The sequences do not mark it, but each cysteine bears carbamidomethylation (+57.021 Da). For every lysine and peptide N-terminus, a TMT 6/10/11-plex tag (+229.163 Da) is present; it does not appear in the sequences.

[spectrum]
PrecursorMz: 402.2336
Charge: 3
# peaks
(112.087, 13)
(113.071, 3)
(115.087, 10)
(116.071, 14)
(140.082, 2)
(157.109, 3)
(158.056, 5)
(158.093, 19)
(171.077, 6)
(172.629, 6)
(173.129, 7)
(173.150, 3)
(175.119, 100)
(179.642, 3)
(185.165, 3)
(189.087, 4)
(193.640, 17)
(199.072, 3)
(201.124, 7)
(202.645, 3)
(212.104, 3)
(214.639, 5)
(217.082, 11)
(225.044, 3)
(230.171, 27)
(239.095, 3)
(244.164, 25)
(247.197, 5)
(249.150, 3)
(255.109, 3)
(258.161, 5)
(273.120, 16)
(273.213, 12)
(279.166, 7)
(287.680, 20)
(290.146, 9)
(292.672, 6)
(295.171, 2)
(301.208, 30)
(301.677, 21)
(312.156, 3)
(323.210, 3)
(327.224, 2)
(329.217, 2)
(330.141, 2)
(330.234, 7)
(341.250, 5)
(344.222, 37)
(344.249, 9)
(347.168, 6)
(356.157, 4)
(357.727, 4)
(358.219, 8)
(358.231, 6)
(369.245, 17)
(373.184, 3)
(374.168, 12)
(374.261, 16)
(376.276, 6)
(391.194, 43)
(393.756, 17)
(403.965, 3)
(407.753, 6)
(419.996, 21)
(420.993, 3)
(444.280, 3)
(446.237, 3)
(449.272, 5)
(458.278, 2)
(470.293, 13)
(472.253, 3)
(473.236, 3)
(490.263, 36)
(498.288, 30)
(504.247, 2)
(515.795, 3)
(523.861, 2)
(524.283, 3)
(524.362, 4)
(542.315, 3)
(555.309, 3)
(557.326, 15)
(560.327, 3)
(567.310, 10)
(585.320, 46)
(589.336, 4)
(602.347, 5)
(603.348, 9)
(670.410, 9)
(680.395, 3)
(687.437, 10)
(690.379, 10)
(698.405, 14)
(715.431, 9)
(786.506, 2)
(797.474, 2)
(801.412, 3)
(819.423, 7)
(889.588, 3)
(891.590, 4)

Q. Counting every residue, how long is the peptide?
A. The peptide is 8 residues long.

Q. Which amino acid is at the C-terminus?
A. Arginine, written R.

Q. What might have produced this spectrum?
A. {"RESLVTN(deam)R": "confident, 99%"}

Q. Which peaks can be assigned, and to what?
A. 175.119 (y1), 585.320 (b3-17), 391.194 (y3), 490.263 (y4), 498.288 (b2-17), 230.171 (whole tag), 301.677 (b3^2), 158.093 (y1-17), 193.640 (b1^2), 273.120 (y2-17), 698.405 (b4-17), 112.087 (immonium R-17), 374.168 (y3-17), 217.082 (int(ES)), 687.437 (a4), 690.379 (y6), 290.146 (y2), 715.431 (b4), 603.348 (y5), 358.219 (b4^2), 173.129 (int(SL-28)), 819.423 (y7), 201.124 (int(SL)), 407.753 (b5^2), 292.672 (b3-18^2), 449.272 (b6-18^2), 258.161 (b2^2), 602.347 (b3), 189.087 (int(ES-28)), 199.072 (int(ES-18)), 515.795 (b7^2), 472.253 (y4-18), 801.412 (y7-18), 473.236 (y4-17), 157.109 (y1-18), 373.184 (y3-18), 797.474 (b5-17), 458.278 (b6^2)

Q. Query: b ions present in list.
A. b1, b2, b3, b4, b5, b6 and b7.

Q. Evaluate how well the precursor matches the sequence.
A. The theoretical value, m/z 402.2331, yields a relative error of +1.3 ppm.

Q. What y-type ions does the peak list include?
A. y1, y2, y3, y4, y5, y6 and y7.